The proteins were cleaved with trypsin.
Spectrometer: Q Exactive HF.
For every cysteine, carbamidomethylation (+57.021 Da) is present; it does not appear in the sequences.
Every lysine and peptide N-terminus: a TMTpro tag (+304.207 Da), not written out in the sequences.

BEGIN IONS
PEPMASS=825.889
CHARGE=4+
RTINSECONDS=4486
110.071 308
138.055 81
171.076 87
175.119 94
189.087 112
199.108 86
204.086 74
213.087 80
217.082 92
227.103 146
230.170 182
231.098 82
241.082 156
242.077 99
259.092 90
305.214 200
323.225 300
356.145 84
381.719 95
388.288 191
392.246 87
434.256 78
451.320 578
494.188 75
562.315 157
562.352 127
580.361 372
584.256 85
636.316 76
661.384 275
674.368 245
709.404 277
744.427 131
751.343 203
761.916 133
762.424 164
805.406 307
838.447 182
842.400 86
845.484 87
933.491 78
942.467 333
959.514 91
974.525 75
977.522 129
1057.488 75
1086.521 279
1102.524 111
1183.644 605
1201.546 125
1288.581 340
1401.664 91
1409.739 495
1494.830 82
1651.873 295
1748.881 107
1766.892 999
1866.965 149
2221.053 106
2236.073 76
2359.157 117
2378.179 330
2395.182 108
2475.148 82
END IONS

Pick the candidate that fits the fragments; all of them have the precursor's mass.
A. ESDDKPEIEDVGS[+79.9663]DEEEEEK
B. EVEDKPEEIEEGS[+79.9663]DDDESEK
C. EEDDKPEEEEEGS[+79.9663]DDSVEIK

A.

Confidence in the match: 0.99
Marked peaks: y1 451.32, y2 580.36, y3 709.40, y4 838.45, b1 434.26, b3 636.32, b4 751.34, b5 1183.64, b7 1409.74, b8++ 761.92, b9 1651.87, b10 1766.89, b11++ 933.49, y2-H2O 562.35, b10-H2O 1748.88, b15-H3PO4 2236.07, int(PE-CO) 199.11, int(PE) 227.10, int(EE-CO) 231.10, int(EE-H2O) 241.08, int(EE) 259.09, int(PEIED) 584.26, cleaved tag 305.21, b8++ iso1 762.42